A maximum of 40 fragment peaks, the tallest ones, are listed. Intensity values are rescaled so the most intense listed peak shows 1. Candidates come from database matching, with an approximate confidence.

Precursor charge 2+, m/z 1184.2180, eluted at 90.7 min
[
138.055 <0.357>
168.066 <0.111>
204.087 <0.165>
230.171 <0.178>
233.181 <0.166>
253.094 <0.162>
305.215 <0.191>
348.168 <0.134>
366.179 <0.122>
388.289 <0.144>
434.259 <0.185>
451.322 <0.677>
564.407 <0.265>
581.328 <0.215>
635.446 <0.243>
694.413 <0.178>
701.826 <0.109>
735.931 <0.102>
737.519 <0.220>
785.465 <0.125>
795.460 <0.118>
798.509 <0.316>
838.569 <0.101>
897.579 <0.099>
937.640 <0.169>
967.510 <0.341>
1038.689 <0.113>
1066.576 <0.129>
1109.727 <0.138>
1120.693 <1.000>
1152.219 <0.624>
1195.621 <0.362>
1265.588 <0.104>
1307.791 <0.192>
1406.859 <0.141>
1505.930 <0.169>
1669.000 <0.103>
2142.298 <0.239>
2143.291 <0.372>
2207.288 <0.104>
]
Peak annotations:
m/z 451.322: y_1 +K[+304.2071]
m/z 564.407: y_2 +L
m/z 635.446: y_3 +A
m/z 798.509: y_4 +Y
m/z 897.579: y_5 +V
m/z 737.519: b_1 +[+304.2071]-K[+304.2071]
m/z 838.569: b_2 +T
m/z 937.640: b_3 +V
m/z 1038.689: b_4 +T
m/z 1109.727: b_5 +A
m/z 735.931: b_8(2+) +M[+15.9949]DV
m/z 785.465: b_9(2+) +V
m/z 1307.791: b_7-CH4SO
m/z 1406.859: b_8-CH4SO
m/z 1505.930: b_9-CH4SO
m/z 1669.000: b_10-CH4SO
m/z 1152.219: parent-CH4SO(2+)
m/z 305.215: tag ion
Proposed sequence: [+304.2071]-K[+304.2071]TVTAM[+15.9949]DVVYALK[+304.2071]
Probability correct: 99%
Other contenders: none
Chemical formula: C89[13C]21H186N18[15N]6O29S | Calculated mass: 2366.4065 Da | Error: +6.3 ppm | Neutral mass: 2366.421 Da | Order taken from the database: M6-V8

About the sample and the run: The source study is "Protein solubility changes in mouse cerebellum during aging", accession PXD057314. Taxon: Mus musculus. Recorded for this sample: run type: fraction series; material: cerebellum; fraction: 30. The protease here was trypsin. For these measurements the instrument was Orbitrap Exploris 480 and fragmentation was done by HCD.